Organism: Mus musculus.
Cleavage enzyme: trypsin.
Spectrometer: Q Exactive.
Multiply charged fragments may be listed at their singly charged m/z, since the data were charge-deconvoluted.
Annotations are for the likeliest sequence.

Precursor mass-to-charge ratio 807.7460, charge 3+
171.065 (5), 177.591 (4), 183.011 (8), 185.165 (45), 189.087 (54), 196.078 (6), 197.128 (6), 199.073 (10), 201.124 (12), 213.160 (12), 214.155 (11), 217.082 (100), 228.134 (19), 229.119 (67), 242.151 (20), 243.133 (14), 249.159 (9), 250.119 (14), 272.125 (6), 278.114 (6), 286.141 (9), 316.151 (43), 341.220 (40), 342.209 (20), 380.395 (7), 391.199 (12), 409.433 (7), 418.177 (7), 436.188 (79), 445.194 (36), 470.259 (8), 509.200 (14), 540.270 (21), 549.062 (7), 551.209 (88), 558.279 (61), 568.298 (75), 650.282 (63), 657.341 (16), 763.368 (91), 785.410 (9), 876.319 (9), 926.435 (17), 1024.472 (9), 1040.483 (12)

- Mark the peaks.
  185.165,int. LV-28
189.087,a(2)
199.073,b(2)-18
201.124,int. EV-28
213.160,int. LV
214.155,int. QI-28
217.082,b(2)
228.134,int. VQ
229.119,int. EV
242.151,int. QI
243.133,int. EL
250.119,int. NY-28
272.125,int. DGV
278.114,int. NY
286.141,int. IDG
316.151,b(3)
341.220,int. LVQ
391.199,int. NYL
418.177,y(3)-18
436.188,y(3)
445.194,b(4)
470.259,int. ELVQ
540.270,b(5)-18
551.209,y(4)
558.279,b(5)
650.282,y(5)
657.341,b(6)
763.368,y(6)
785.410,b(7)
926.435,y(7)
1040.483,y(8)

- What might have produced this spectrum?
  #1 SEVELVQIVIDGVNYLVDC(cam)EK - almost certain